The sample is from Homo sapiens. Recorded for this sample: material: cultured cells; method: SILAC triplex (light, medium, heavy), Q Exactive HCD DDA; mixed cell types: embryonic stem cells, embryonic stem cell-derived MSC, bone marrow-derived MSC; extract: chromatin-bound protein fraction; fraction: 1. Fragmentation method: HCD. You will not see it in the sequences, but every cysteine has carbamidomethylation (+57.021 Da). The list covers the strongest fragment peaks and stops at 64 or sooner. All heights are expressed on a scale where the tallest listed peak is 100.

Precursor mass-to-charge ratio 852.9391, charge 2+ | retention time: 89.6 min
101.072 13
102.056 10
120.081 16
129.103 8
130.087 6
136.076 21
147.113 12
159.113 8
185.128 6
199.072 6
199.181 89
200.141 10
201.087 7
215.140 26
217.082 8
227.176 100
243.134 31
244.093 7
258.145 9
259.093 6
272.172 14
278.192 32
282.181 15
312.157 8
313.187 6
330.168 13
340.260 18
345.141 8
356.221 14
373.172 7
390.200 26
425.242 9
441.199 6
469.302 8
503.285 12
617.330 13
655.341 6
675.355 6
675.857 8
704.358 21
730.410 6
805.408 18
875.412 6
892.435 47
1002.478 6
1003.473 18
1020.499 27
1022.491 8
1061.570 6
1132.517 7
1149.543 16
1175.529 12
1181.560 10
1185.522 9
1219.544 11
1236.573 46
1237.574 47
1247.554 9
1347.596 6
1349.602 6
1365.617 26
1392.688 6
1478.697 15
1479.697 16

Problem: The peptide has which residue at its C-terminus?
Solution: Lysine, symbol K.

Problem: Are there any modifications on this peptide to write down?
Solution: None to report.

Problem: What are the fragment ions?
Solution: 147.113 y1 +K, 390.200 y3 +NE, 503.285 y4 +L, 617.330 y5 +N, 704.358 y6 +S, 805.408 y7 +T, 892.435 y8 +S, 1020.499 y9 +Q, 1149.543 y10 +E, 1236.573 y11 +S, 1365.617 y12 +E, 1478.697 y13 +L, 227.176 b2 +LL, 340.260 b3 +L, 469.302 b4 +E, 129.103 y1-H2O, 130.087 y1-NH3, 258.145 y2-H2O, 373.172 y3-NH3, 875.412 y8-NH3, 1002.478 y9-H2O, 1003.473 y9-NH3, 1132.517 y10-NH3, 1219.544 y11-NH3, 1347.596 y12-H2O, 199.181 a2, 199.072 int. ES-H2O, 215.140 int. LE-CO, 217.082 int. ES, 243.134 int. LE, 244.093 int. NE, 312.157 int. LES-H2O, 330.168 int. LES, 345.141 int. SEQ, 356.221 int. LLE, 101.072 imm(Q), 102.056 imm(E), 1237.574 y11 isotope, 1479.697 y13 isotope

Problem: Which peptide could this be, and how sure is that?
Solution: LLLESEQSTSNLNEK
Assignment confidence: 99%
Alternatives: n/a

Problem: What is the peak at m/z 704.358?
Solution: What appears at m/z 704.358 is y6, namely the last 6 residues (SNLNEK), charge 1+.